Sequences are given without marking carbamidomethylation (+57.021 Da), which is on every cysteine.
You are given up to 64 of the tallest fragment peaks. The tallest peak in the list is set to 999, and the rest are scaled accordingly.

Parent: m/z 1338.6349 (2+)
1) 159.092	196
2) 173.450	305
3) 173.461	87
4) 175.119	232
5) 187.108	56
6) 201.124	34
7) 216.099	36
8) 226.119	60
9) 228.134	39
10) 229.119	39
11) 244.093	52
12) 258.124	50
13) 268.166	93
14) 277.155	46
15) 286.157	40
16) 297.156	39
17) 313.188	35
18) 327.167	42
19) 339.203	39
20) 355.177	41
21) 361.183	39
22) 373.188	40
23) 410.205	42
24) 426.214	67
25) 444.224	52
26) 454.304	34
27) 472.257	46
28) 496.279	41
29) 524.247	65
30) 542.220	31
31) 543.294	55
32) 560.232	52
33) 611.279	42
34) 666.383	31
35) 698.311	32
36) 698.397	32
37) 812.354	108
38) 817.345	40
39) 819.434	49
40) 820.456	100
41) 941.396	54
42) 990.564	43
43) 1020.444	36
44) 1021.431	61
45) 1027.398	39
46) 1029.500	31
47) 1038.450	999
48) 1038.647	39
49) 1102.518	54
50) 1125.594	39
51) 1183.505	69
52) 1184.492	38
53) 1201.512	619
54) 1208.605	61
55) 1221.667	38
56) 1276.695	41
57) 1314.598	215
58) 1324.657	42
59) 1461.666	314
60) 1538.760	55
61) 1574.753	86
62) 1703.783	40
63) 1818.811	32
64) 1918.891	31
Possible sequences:
* VSVWAGGTTNEIFIYPENSSYADR	secure
Chemical formula: C120H174N30O40
Monoisotopic mass: 2675.2504 Da
Intensity explained: 70%
Cleavages seen: 17 of 23
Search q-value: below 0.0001
From protein: HutD-family protein (HMPREF0397_2037, D5RFQ2)
Species: Fusobacterium nucleatum
Measured neutral mass: 2675.255 Da
Peaks accounted for: 1038.45 [y9+], 1201.51 [y10+], 1461.67 [y12+], 175.12 [y1+], 1314.60 [y11+], 159.09 [W immonium], 812.35 [y7+], 268.17 [b3-H2O+], 1574.75 [y13+], 1183.51 [y10-H2O+], 524.25 [y4+], 1021.43 [y9-NH3+], 187.11 [b2+], 543.29 [b5+], 1102.52 [b11+], 941.40 [y8+], 444.22 [int. SVWA], 244.09 [int. NE], 258.12 [int. WA], 472.26 [b4+], 277.16 [int. IY], 611.28 [y5+], 355.18 [int. SVW-H2O], 1703.78 [y14+], 286.16 [int. VW], 373.19 [int. SVW], 361.18 [y3+], 1184.49 [y10-NH3+], 216.10 [int. TN], 1020.44 [y9-H2O+], 698.31 [y6+], 1918.89 [y16+]

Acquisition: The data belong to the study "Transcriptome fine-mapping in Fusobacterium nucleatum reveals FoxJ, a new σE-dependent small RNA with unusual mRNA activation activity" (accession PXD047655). The sample analysed here came from Fusobacterium nucleatum subsp. nucleatum ATCC 23726. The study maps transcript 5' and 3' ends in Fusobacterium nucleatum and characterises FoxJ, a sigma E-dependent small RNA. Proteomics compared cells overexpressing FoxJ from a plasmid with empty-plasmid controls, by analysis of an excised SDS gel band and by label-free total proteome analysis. Experimental condition: strain: ATCC 23726; material: cells; genome: NZ_CP028109.1. Digestion protease: trypsin. Peptides were fragmented with HCD and the spectra were recorded on Orbitrap Fusion.